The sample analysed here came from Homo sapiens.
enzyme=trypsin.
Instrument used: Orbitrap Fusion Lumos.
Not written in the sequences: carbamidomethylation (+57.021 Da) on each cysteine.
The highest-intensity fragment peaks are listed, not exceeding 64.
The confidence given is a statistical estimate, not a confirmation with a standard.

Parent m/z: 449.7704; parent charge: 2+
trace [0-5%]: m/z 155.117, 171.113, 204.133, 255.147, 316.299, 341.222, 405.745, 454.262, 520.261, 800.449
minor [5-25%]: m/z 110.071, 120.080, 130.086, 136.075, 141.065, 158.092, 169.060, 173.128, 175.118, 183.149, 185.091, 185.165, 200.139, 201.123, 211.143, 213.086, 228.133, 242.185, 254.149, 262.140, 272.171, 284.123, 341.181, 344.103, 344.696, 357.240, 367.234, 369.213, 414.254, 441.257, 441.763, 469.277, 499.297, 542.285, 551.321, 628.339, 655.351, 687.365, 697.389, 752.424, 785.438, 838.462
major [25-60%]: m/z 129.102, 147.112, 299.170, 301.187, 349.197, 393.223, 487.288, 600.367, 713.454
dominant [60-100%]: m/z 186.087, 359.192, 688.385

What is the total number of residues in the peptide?
Residues: 8.

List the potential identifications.
ANLLKPDK
Confidence: confident

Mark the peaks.
y1-H2O: 129.102
y1-NH3: 130.086
y1: 147.112
a2: 158.092
b2-NH3: 169.060
int PD-CO: 185.091
b2: 186.087
int NL-CO: 200.139
int PD: 213.086
int NL: 228.133
int LK: 242.185
y2: 262.140
b3: 299.170
y3-H2O: 341.181
y3: 359.192
y7-NH3++: 405.745
y7++: 414.254
parent-NH3++: 441.257
int LKPD: 454.262
y4-H2O: 469.277
y4: 487.288
y5: 600.367
y6: 713.454
b7: 752.424

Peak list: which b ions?
b2, b3 and b7.

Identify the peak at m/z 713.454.
That peak, m/z 713.454, is y6: the last 6 residues (LLKPDK), charge 1+.

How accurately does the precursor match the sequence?
The deviation from the calculated m/z of 449.7715 is -2.4 ppm.